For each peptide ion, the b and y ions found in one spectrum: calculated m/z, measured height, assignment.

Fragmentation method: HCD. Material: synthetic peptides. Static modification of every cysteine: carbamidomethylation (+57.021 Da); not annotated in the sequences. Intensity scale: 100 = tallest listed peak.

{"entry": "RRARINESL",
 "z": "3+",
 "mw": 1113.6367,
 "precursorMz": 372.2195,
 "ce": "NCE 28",
 "m_z": [132.102,157.108,219.134,270.677,327.220,384.247,448.762,492.278,802.442],
 "int": [91,9,37,16,11,46,100,32,7],
 "ann": ["y1","b2++","y2","b4++","b5++","b3","b7++","b8++","y7"]}

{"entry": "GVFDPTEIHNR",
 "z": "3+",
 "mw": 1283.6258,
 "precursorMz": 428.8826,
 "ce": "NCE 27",
 "m_z": [157.097,175.119,289.162,385.201,426.221,433.728,491.241,539.305,555.764,564.775,668.347,769.395,866.448],
 "int": [10,7,4,6,14,100,14,11,1,7,16,15,17],
 "ann": ["b2","y1","y2","y6++","y3","y7++","y8++","y4","b10++","y9++","y5","y6","y7"]}

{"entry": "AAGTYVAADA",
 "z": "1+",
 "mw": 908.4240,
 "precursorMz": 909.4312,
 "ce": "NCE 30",
 "m_z": [143.081,205.082,276.119,301.151,464.214,563.282,634.320,820.384],
 "int": [13,21,18,80,100,82,44,15],
 "ann": ["b2","y2","y3","b4","b5","b6","b7","b9"]}

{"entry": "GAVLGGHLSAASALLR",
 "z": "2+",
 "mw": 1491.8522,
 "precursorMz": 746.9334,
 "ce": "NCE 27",
 "m_z": [175.119,228.134,341.218,398.240,401.287,455.261,519.806,548.317,559.356,576.828,592.320,630.393,633.370,682.904,705.404,788.462,792.436,863.473,901.547,934.510,1021.543,1038.605,1092.580,1095.627,1152.648,1205.664,1265.732,1318.748],
 "int": [13,58,11,2,6,3,40,13,9,61,33,17,100,37,37,90,11,4,63,4,4,25,12,29,100,4,23,7],
 "ann": ["y1","b3","b4","b5","y3","b6","y10++","y11++","y5","y12++","b7","y6","y13++","y14++","b8","y8","b9","b10","y9","b11","b12","y10","b13","y11","y12","b14","y13","b15"]}